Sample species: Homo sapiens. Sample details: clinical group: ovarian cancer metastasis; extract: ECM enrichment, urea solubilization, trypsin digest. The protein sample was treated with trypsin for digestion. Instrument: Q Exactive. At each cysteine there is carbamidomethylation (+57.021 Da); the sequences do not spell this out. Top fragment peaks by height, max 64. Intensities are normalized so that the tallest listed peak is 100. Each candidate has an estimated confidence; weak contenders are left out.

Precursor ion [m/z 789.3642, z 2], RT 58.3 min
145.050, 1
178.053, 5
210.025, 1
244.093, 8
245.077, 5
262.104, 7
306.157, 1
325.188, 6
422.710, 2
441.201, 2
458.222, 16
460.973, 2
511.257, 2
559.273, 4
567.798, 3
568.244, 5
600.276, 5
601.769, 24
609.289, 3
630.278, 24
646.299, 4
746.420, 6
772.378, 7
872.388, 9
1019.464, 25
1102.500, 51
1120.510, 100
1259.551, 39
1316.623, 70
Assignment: APHPDQPEFTPVQD
Assignment confidence: almost certain
Lower-ranked matches: -
PTMs: none; Formula: C70H100N18O24; Calculated mass: 1576.7158 Da; Precursor mass error: -1.2 ppm; Source protein: Collagen alpha-1(XIV) chain (COL14A1, Q05707); Protein positions: 1771-1784; Organism: Homo sapiens; Order taken from the database: A1-H3, P4-Q6, P7-E8, Q13-D14
Peak annotations: y2-H2O at 244.093; y2-NH3 at 245.077; y2 at 262.104; b3 at 306.157; internal-PVQ at 325.188; y4-NH3 at 441.201; y4 at 458.222; y5 at 559.273; b11-H2O²⁺ at 600.276; b11²⁺ at 609.289; b6 at 646.299; b8 at 872.388; b9 at 1019.464; b10-H2O at 1102.500; b10 at 1120.510; b12 at 1316.623